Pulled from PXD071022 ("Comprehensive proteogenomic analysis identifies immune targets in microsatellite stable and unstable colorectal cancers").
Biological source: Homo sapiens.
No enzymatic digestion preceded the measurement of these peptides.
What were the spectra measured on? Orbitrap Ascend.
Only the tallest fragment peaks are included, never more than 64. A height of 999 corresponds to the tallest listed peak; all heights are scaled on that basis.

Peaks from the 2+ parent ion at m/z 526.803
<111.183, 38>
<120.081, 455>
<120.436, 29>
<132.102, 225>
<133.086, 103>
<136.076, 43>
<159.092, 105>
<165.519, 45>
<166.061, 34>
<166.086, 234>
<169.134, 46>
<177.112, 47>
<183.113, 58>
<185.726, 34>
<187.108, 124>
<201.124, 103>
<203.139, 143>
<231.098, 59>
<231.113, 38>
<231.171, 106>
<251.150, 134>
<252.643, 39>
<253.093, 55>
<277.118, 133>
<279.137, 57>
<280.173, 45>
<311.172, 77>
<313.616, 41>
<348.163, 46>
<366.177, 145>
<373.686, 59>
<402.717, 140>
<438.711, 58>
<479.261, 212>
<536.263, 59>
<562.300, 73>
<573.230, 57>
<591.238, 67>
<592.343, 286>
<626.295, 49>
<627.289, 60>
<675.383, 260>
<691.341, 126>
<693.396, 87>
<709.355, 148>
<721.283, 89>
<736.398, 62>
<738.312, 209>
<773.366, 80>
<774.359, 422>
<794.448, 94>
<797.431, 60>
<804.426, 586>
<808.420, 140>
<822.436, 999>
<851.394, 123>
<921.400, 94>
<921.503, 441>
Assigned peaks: y1+ (132.102), y2+ (231.171), b2+ (251.150), b3+ (366.177), b4+ (479.261), b5+ (592.343), b6+ (693.396), b7+ (822.436), b8+ (921.503), b3-H2O+ (348.163), b6-H2O+ (675.383), b7-H2O+ (804.426), b7-H2O++ (402.717), int(TE) (231.098), int(HD) (253.093)
Suggested sequence: IHDILTEVL 0.80 or LHDIITEVI 0.20